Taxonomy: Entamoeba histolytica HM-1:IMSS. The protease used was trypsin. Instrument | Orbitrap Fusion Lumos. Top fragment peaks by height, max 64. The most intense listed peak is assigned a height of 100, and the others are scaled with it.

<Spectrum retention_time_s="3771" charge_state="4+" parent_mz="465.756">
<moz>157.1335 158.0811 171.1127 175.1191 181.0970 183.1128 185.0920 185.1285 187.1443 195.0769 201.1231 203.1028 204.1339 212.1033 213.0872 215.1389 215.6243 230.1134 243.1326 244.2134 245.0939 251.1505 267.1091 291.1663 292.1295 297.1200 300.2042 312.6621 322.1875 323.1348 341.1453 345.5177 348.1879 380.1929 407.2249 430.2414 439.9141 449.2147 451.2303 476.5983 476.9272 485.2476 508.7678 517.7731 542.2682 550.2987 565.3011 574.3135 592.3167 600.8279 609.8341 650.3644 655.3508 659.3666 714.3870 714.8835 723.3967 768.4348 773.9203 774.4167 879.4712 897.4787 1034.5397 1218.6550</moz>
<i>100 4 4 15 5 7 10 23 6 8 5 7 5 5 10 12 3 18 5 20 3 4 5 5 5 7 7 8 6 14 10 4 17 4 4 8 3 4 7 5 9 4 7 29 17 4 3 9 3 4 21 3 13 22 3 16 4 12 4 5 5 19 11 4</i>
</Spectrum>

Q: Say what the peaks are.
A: 204.1339 [y2 +GK], 291.1663 [y3 +S], 348.1879 [y4 +G], 485.2476 [y5 +H], 542.2682 [y6 +G], 655.3508 [y7 +L], 768.4348 [y8 +L], 897.4787 [y9 +E], 1034.5397 [y10 +H], 517.7731 [y10^2], 345.5177 [y10^3], 574.3135 [y11^2 +L], 1218.6550 [y12 +A], 609.8341 [y12^2], 659.3666 [y13^2 +V], 439.9141 [y13^3], 723.3967 [y14^2 +Q], 773.9203 [y15^2 +T], 185.1285 [b2 +AL], 879.4712 [y9-H2O], 508.7678 [y10-H2O^2], 600.8279 [y12-H2O^2], 650.3644 [y13-H2O^2], 714.3870 [y14-H2O^2], 714.8835 [y14-NH3^2], 157.1335 [a2], 171.1127 [internal-VA], 212.1033 [internal-TQ-H2O], 215.1389 [internal-LE-CO], 230.1134 [internal-TQ], 243.1326 [internal-LE], 251.1505 [internal-LH], 267.1091 [internal-HE], 322.1875 [internal-ALH], 380.1929 [internal-LHE], 451.2303 [internal-ALHE], 774.4167 [y15^2+i]

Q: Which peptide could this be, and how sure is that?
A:
- ALETQVALHELLGHGSGK, 99%

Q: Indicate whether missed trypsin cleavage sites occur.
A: Missed cleavages: none.

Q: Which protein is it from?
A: Dipeptidyl peptidase 3 (EHI_110750, C4LUC2), residues 404 to 421.